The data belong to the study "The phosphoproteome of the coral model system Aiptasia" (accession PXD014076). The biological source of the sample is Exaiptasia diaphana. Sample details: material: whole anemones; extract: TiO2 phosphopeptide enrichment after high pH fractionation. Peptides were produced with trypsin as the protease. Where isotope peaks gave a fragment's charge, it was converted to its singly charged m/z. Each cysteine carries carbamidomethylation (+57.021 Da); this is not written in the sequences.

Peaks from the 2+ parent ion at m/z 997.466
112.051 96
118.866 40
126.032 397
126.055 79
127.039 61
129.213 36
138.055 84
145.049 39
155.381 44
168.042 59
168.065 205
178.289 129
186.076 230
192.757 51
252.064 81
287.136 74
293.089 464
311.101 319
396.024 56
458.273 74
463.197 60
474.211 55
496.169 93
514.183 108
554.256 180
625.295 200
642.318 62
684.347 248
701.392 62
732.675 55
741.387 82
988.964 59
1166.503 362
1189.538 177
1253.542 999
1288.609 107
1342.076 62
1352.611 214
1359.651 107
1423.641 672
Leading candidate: ATNAGGVAVSGLEM[Oxidation]SQNSER [90%]
Modifications: oxidation on M14 | Chemical formula: C78H132N26O33S | Monoisotopic mass: 1992.9171 Da | Explained intensity: 50% | Source protein: Glutamate dehydrogenase (A0A913XDK2) | Species: Exaiptasia diaphana | Neutral mass: 1992.917 Da
Labelled peaks:
112.051 96 n/a
118.866 40 n/a
126.032 397 n/a
126.055 79 n/a
127.039 61 n/a
129.213 36 n/a
138.055 84 n/a
145.049 39 n/a
155.381 44 n/a
168.042 59 n/a
168.065 205 n/a
178.289 129 n/a
186.076 230 n/a
192.757 51 n/a
252.064 81 n/a
287.136 74 b3
293.089 464 n/a
311.101 319 n/a
396.024 56 n/a
458.273 74 n/a
463.197 60 n/a
474.211 55 n/a
496.169 93 n/a
514.183 108 n/a
554.256 180 b7-NH3
625.295 200 b8-NH3
642.318 62 b8
684.347 248 n/a
701.392 62 n/a
732.675 55 n/a
741.387 82 b9
988.964 59 p-NH3^2+
1166.503 362 y10
1189.538 177 y11-CH4SO
1253.542 999 y11
1288.609 107 y12-CH4SO
1342.076 62 n/a
1352.611 214 y12
1359.651 107 y13-CH4SO
1423.641 672 y13